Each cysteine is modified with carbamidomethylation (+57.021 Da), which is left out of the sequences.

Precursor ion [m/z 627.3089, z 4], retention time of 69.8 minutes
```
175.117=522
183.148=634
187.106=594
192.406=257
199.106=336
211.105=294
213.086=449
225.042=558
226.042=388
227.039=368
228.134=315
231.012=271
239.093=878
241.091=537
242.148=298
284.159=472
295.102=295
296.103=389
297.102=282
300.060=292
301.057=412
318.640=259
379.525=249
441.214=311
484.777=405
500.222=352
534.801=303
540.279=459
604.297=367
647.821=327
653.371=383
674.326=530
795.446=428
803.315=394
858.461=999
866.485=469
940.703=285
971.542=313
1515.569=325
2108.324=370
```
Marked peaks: {"175.117": "y1", "284.159": "int PVS", "441.214": "y3", "500.222": "b9-17(2+)", "540.279": "y4", "604.297": "y11(2+)", "647.821": "y12(2+)", "653.371": "y5", "674.326": "b6", "795.446": "y7", "866.485": "y8"}
Best hit: ASRFPDVNEPVSPDEAAALVHER 0.90
Modified residues: none; Calculated monoisotopic mass: 2505.2248 Da; Mass error: -7.3 ppm; Intensity explained: 28%; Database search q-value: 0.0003; From protein: Probable inorganic carbon transporter subunit DabA (dabA, A0A0K2GK39); Location: 868-890; Neutral mass: 2505.206 Da; Order not shown by the fragments: A1-D6, V7-V11, P13-E15, H21-E22

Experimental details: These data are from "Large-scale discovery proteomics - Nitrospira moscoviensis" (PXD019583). Origin (species): Nitrospira moscoviensis. Enzymatic digestion was performed using trypsin. Spectrometer: Q Exactive.